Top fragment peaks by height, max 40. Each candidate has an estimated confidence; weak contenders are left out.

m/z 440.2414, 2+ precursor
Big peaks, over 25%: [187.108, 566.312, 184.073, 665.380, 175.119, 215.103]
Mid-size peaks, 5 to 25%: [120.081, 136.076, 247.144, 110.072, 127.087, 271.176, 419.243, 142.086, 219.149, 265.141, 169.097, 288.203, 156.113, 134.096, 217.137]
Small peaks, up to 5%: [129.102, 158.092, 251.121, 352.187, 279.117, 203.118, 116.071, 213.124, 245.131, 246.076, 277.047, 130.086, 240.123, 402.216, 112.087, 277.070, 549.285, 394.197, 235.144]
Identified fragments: y1 +R at 175.12 | y2 +L at 288.20 | y3 +M at 419.24 | y4 +F at 566.31 | y5 +V at 665.38 | b2 +DV at 215.10 | y1-NH3 at 158.09 | y2-NH3 at 271.18 | y3-NH3 at 402.22 | y4-NH3 at 549.29 | a2 at 187.11 | int. ML-CO at 217.14 | int. VF-CO at 219.15 | int. ML at 245.13 | int. VF at 247.14 | int. FM-CO at 251.12 | int. FM at 279.12 | R-NH3 immonium at 112.09 | F immonium at 120.08
Match: DVVFMLR
Conf.: firm, 99%
Runners-up: n/a
PTMs: none
Share of listed intensity explained: 68%
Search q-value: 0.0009
Taxon: Rattus norvegicus
Measured neutral mass: 878.468 Da

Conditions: Species sampled: Rattus norvegicus. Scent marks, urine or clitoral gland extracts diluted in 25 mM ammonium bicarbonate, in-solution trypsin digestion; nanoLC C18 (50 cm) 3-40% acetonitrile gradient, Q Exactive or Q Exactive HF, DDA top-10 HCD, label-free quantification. Sample conditions: method: nanoLC-MS/MS, data-dependent acquisition, label-free. Proteins were digested with trypsin.